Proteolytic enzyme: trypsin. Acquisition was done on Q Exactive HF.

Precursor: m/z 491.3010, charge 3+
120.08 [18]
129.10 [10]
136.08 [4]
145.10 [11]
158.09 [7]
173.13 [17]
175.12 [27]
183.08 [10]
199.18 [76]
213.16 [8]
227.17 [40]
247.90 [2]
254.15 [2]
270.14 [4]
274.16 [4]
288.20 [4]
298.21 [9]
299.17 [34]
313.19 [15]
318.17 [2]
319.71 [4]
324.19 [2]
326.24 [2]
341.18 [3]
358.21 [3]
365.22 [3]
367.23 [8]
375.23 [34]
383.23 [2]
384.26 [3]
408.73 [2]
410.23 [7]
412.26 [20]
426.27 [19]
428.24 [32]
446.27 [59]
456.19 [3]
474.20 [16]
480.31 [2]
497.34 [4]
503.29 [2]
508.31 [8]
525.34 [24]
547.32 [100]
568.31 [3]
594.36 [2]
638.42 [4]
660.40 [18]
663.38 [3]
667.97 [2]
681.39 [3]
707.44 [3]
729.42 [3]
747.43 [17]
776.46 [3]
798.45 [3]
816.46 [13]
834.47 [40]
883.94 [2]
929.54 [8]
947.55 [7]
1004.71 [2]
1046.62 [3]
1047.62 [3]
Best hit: LIAQVISSLTASLR (0.99)
PTMs: none; Calculated mass: 1470.8770 Da; Mass error: +2.8 ppm; Intensity explained: 76%; Bonds covered: 12 of 13
Interpreted peaks:
  175.12 y1 +R
  288.20 y2 +L
  375.23 y3 +S
  446.27 y4 +A
  547.32 y5 +T
  274.16 y5++
  660.40 y6 +L
  747.43 y7 +S
  834.47 y8 +S
  947.55 y9 +I
  1046.62 y10 +V
  227.17 b2 +LI
  298.21 b3 +A
  426.27 b4 +Q
  525.34 b5 +V
  638.42 b6 +I
  158.09 y1-NH3
  358.21 y3-NH3
  729.42 y7-H2O
  365.22 y7-H2O++
  816.46 y8-H2O
  408.73 y8-H2O++
  929.54 y9-H2O
  508.31 b5-NH3
  707.44 b7-H2O
  199.18 a2
  497.34 a5
  213.16 int VI
  299.17 int AQV
  313.19 int IAQ
  412.26 int IAQV
  1047.62 y10 13C